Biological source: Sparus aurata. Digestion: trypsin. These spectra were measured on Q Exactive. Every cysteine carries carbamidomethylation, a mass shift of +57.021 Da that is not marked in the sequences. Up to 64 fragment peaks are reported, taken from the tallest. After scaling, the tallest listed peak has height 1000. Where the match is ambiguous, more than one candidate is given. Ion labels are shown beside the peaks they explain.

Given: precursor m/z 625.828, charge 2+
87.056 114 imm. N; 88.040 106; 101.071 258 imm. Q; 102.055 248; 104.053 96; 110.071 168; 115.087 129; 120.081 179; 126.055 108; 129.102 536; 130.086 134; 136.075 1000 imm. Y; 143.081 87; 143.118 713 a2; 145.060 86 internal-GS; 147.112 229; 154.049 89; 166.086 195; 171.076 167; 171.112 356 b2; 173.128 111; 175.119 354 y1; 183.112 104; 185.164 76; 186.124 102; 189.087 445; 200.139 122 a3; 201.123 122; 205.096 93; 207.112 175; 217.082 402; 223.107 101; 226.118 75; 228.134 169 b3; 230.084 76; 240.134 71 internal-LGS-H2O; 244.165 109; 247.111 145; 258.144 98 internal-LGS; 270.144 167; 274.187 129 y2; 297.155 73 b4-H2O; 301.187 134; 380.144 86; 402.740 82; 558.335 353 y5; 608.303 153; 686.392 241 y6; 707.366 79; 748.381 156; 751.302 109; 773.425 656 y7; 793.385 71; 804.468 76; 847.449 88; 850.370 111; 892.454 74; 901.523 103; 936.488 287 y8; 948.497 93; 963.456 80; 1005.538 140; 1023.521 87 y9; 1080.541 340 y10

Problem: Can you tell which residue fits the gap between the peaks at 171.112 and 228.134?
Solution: Difference 57.022, in line with glycine (G) (residue mass 57.021).

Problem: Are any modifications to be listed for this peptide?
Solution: No modifications to list.

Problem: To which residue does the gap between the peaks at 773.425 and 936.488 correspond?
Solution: Gap 163.063: tyrosine (Y), residue mass 163.063.

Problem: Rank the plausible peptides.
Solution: GLGSYSQGNLVR
Reliability: 0.99
Could also be: none

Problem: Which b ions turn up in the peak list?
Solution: b2 and b3.

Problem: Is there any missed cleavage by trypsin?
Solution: Zero missed sites.

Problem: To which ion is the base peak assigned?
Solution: m/z 136.075 = imm. Y; the immonium ion of tyrosine.

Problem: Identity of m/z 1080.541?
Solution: It is y10 at m/z 1080.541: the last 10 residues (GSYSQGNLVR), charge 1+.